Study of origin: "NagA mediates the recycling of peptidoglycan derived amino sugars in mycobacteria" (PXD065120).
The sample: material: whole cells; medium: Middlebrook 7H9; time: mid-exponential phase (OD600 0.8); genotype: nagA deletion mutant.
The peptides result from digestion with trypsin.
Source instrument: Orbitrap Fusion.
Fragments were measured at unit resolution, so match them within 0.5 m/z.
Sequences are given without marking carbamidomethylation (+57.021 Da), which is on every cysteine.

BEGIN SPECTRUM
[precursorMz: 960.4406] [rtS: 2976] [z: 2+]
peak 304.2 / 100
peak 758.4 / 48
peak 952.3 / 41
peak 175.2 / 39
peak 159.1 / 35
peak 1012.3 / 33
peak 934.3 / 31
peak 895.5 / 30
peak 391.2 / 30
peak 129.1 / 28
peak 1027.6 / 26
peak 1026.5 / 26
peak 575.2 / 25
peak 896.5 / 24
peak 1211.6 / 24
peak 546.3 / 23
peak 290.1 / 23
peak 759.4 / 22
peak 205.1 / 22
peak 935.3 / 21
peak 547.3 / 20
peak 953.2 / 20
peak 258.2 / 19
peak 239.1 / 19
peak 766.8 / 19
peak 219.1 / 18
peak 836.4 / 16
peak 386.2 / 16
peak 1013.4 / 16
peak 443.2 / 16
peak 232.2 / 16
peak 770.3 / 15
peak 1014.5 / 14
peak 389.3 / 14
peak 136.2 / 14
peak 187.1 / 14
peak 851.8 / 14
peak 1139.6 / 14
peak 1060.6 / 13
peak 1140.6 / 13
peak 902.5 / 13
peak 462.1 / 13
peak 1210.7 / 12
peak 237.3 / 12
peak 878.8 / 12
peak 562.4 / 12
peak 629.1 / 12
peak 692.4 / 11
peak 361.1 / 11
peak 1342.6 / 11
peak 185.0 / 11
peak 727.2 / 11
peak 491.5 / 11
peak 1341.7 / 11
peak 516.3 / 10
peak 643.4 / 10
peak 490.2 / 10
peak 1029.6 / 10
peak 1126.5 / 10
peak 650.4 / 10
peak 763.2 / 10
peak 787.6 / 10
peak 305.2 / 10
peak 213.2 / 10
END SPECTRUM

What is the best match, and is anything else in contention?
YGEGTAMAIMHPDNSVAR
Match probability: 99%

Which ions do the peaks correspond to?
{"y1": 175.2, "y5": 546.3, "y7": 758.4, "y8": 895.5, "y9": 1026.5, "y10": 1139.6, "y11": 1210.7, "y12": 1341.7, "y6-H2O": 643.4, "b4-H2O": 389.3, "b5-H2O": 490.2, "b7-H2O": 692.4, "p-NH3^2+": 952.3, "y7 isotope": 759.4, "y12 isotope": 1342.6}

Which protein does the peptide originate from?
PapA3 (papA3, Q2M5K5), residues 493 to 510; it is shared, with other genes numbering 1.

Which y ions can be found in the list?
y1, y5, y7, y8, y9, y10, y11 and y12.

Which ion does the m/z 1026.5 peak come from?
The peak at m/z 1026.5 is assigned to y9, which represents the last 9 residues (MHPDNSVAR), charge 1+.